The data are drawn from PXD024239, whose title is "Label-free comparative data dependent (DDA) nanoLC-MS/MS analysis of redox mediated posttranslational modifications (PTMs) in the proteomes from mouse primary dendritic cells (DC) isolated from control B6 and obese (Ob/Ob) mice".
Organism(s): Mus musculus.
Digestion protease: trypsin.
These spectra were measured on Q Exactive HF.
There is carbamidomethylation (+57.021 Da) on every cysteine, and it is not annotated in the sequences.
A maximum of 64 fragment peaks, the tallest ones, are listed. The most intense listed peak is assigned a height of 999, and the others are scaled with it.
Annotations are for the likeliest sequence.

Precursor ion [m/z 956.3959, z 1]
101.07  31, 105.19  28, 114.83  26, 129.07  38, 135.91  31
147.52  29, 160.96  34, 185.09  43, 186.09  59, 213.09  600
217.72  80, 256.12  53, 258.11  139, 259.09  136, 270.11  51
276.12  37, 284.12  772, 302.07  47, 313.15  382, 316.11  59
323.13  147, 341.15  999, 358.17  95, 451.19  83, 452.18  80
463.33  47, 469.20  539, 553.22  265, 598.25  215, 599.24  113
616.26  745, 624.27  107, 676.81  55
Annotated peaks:
276.12  y2
616.26  y6
213.09  b2
270.11  b3
341.15  b4
553.22  b6
624.27  b7
258.11  y2-H2O
598.25  y6-H2O
599.24  y6-NH3
185.09  a2
313.15  a4
129.07  int GA
186.09  int GQ
284.12  int APD
469.20  int PDAGQ
101.07  imm Q
Sequences that fit:
1. [-17.0265]-QTGAPDAGQE, probability 99%
Molecular formula: C38H57N11O18; Calculated mass: 955.3883 Da; Mass error: +0.3 ppm; Explained intensity: 83%; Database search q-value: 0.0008; Precursor neutral mass: 955.389 Da